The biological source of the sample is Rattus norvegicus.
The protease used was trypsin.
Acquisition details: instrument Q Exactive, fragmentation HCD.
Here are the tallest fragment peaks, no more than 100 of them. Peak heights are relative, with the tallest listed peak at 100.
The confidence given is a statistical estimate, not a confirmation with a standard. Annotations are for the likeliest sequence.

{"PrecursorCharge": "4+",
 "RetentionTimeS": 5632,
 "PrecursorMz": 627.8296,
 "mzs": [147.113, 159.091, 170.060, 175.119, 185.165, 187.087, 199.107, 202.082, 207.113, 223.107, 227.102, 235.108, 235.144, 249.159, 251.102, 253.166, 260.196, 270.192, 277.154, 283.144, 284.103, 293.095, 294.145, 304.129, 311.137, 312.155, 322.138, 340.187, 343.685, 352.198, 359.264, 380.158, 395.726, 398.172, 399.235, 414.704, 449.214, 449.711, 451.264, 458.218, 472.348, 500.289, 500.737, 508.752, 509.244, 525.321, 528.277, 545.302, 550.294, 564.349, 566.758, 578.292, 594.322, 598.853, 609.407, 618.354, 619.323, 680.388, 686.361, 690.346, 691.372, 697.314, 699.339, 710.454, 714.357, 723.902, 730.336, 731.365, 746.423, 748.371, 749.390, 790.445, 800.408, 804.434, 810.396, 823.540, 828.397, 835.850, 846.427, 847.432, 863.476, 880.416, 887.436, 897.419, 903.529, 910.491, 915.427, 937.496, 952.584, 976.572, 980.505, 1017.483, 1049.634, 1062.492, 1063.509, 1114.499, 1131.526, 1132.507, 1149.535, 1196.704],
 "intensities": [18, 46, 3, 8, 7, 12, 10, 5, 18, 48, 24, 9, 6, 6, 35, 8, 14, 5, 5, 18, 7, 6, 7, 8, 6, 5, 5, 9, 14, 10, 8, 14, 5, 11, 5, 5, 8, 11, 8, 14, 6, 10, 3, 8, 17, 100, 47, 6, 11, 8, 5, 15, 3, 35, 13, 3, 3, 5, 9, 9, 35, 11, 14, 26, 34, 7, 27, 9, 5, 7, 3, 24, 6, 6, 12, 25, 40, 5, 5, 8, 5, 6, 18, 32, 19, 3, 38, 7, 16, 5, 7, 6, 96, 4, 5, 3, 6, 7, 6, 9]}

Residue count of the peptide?
Number of residues: 20.

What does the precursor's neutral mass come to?
2507.289 Da. Working: subtract the proton mass 1.00728 from the m/z, then multiply by 4.

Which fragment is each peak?
147.113 [y1], 159.091 [immonium W], 199.107 [internal PE-CO], 202.082 [internal NS], 207.113 [internal SF-CO], 223.107 [internal SY-CO], 227.102 [internal PE], 235.108 [internal SF], 251.102 [internal SY], 253.166 [b2-NH3], 260.196 [y2], 270.192 [b2], 283.144 [internal YF-CO], 304.129 [internal SFS-H2O], 311.137 [internal YF], 322.138 [internal SFS], 340.187 [internal PEI], 352.198 [internal ITH], 359.264 [y3], 380.158 [internal FSY-H2O], 398.172 [internal FSY], 399.235 [b3], 414.704 [b6²⁺], 449.214 [b7-H2O²⁺], 449.711 [b7-NH3²⁺], 451.264 [internal THIV], 458.218 [b7²⁺], 472.348 [y4], 525.321 [y9²⁺], 528.277 [b4], 566.758 [b9-NH3²⁺], 578.292 [internal PEITH], 598.853 [y10²⁺], 609.407 [y5], 680.388 [y11²⁺], 686.361 [a5], 691.372 [internal PEITHI], 710.454 [y6], 714.357 [b5], 723.902 [y12²⁺], 730.336 [b11²⁺], 800.408 [a6], 810.396 [b6-H2O], 823.540 [y7], 828.397 [b6], 887.436 [a7], 897.419 [b7-H2O], 915.427 [b7], 952.584 [y8], 1049.634 [y9], 1062.492 [b8], 1131.526 [b9-H2O], 1132.507 [b9-NH3], 1149.535 [b9], 1196.704 [y10]

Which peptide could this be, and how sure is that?
LREEWNSFSYFPEITHIVIK - 99%

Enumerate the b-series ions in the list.
b2, b3, b4, b5, b6, b7, b8, b9 and b11.